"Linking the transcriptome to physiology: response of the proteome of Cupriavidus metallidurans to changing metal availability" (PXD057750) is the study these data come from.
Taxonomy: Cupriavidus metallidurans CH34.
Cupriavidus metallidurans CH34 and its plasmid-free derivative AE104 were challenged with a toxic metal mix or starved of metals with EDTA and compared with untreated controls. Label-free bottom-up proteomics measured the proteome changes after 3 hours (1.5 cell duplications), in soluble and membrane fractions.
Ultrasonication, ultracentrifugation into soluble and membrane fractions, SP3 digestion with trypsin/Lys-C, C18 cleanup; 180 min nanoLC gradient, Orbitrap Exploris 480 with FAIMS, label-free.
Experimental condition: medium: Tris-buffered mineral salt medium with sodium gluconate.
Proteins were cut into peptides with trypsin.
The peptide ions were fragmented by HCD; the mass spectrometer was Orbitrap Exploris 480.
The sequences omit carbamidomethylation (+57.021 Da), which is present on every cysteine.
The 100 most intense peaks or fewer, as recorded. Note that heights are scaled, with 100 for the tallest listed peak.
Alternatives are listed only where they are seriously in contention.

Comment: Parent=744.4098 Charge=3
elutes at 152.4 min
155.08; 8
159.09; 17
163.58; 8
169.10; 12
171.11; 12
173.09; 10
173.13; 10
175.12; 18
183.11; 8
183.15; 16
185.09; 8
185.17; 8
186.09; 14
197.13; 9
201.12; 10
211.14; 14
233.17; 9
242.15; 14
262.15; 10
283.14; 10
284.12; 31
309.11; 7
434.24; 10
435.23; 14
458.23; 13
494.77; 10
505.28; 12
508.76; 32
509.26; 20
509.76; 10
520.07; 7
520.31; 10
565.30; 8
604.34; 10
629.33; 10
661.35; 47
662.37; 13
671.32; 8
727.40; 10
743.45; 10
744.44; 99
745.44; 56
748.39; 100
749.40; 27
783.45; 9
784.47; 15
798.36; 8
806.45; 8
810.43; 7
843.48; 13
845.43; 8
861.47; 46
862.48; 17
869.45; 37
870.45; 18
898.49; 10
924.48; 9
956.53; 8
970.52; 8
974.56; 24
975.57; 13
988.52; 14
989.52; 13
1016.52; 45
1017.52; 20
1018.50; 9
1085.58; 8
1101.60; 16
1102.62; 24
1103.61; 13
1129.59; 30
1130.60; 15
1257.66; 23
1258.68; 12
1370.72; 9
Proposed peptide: TAERPSLNFLQLLSGVASATR (firm)
Modified residues: none | Elemental formula: C97H163N29O31 | Explained intensity: 62% | From protein: Probable nicotinate-nucleotide pyrophosphorylase [carboxylating] (nadC, Q1LJD0) | Taxon: Cupriavidus metallidurans | Neutral mass: 2230.208 Da | Cleavage: one end was not made by the enzyme | Order taken from the database: T1-A2, E3-R4, P5-N8, S18-T20
Labelled peaks: 175.12 [y1] | 434.24 [y4] | 505.28 [y5] | 604.34 [y6] | 661.35 [y7] | 748.39 [y8] | 861.47 [y9] | 974.56 [y10] | 1102.62 [y11] | 173.09 [b2] | 458.23 [b4] | 869.45 [b8] | 435.23 [b8(2+)] | 1016.52 [b9] | 508.76 [b9(2+)] | 1129.59 [b10] | 565.30 [b10(2+)] | 1257.66 [b11] | 629.33 [b11(2+)] | 1370.72 [b12] | 843.48 [y9-H2O] | 1085.58 [y11-NH3] | 956.53 [y18-H2O(2+)] | 155.08 [b2-H2O] | 284.12 [b3-H2O] | 988.52 [a9] | 1101.60 [a10] | 171.11 [int(VA)] | 173.13 [int(SL-CO)] | 183.11 [int(SL-H2O)] | 185.09 [int(PS)] | 201.12 [int(SL)] | 242.15 [int(LQ)] | 509.26 [b9(2+) iso1] | 749.40 [y8 iso1] | 862.48 [y9 iso1] | 870.45 [b8 iso1] | 975.57 [y10 iso1] | 1017.52 [b9 iso1] | 1130.60 [b10 iso1]